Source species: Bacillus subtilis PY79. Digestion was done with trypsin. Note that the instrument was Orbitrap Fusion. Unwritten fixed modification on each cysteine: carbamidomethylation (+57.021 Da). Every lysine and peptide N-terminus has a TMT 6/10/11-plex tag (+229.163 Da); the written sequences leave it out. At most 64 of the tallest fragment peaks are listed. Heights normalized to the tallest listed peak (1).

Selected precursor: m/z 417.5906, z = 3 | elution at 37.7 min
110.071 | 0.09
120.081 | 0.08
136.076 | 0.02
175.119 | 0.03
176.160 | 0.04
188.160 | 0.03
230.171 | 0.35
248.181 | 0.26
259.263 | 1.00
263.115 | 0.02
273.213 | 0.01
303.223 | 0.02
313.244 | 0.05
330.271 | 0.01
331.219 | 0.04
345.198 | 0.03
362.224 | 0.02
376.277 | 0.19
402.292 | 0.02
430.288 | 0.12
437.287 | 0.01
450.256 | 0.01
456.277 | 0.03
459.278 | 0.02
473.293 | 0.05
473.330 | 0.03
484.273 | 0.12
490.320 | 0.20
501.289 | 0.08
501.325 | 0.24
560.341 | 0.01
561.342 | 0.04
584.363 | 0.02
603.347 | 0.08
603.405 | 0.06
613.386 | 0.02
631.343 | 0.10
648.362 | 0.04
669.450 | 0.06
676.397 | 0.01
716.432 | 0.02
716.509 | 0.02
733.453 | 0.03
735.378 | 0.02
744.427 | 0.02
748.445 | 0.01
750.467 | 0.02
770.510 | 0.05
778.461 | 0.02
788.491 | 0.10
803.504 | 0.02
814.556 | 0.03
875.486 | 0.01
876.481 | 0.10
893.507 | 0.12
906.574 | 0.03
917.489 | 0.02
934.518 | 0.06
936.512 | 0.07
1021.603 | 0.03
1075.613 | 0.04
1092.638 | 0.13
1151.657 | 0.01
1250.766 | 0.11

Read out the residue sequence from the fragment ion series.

Precursor (3+) at m/z 417.5906: neutral mass 1249.750 Da.

Take water plus a proton (19.018) as the start and read the y series from the C-terminus:
y1 376.277: +357.259 = K(+229.16)
y2 490.320: +114.043 = N
y3 603.405: +113.085 = L/I
What is left from the last y ion to MH+: 647.35 = a gap, left open

b series, read from the N-terminus, starting from a proton (1.007):
b1 331.219: +330.212 = T with the terminal +229.16
b2 430.288: +99.069 = V
b3 501.325: +71.037 = A
b4 648.362: +147.037 = M(+15.99)
b6 875.486: +227.124 = tentatively A + R, or L/I + N, or Q + V, order unknown
Difference between MH+ less water and the last b ion: 357.26 = K(+229.16)

The peptide comes out as TVAM[Oxidation]INK, calculated mass 1249.747 Da. The mass differences alone cannot distinguish L from I.

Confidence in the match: high
Annotation: y_1+ = 376.277 | y_2+ = 490.320 | y_3+ = 603.405 | b_1+ = 331.219 | b_2+ = 430.288 | b_3+ = 501.325 | b_4+ = 648.362 | b_6+ = 875.486 | y_2-NH3+ = 473.293 | b_4-CH4SO+ = 584.363 | a_1+ = 303.223 | a_2+ = 402.292 | a_3+ = 473.330 | precursor+ = 1250.766 | cleaved tag = 230.171